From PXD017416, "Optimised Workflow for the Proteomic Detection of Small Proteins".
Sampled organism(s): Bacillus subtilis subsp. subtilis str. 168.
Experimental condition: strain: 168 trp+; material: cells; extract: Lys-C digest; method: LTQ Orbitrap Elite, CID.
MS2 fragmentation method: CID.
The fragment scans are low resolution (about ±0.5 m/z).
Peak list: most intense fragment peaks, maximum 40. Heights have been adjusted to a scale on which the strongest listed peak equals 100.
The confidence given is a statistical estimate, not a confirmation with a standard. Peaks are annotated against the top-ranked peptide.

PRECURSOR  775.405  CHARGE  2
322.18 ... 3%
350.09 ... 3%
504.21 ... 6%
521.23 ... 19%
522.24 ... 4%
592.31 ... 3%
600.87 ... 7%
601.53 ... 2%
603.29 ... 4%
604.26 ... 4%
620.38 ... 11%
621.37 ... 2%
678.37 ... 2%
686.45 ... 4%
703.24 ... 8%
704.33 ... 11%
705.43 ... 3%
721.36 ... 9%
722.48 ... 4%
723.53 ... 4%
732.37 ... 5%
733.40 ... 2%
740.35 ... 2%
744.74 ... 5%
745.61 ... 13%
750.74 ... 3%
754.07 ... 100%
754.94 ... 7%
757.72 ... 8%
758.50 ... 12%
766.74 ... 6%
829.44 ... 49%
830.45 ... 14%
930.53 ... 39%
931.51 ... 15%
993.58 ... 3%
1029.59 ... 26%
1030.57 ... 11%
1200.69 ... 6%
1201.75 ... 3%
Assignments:
mz,ion
604.26,y5
732.37,y7 +GA
829.44,y8 +P
930.53,y9 +T
1029.59,y10 +V
1200.69,y11 +K[+43.0058]
600.87,y11(2+)
350.09,b2 +WY
521.23,b3 +K[+43.0058]
620.38,b4 +V
721.36,b5 +T
504.21,b3-NH3
603.29,b4-NH3
703.24,b5-H2O
704.33,b5-NH3
322.18,a2
592.31,a4
522.24,b3 iso1
621.37,b4 iso1
705.43,b5-NH3 iso1
722.48,b5 iso1
733.40,y7 iso1
830.45,y8 iso1
931.51,y9 iso1
1030.57,y10 iso1
1201.75,y11 iso1
Suggested sequence: WYK[+43.0058]VTPGATDIQK
Confidence: highly likely
Formula: C71H108N18O21
Calculated mass: 1548.7936 Da
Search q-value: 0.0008
From protein: Cell wall-associated protease (wprA, P54423)
Protein's organism: Bacillus subtilis
Neutral mass: 1548.795 Da
Residues whose order the peaks leave open: W1-Y2, G7-A8, T9-K13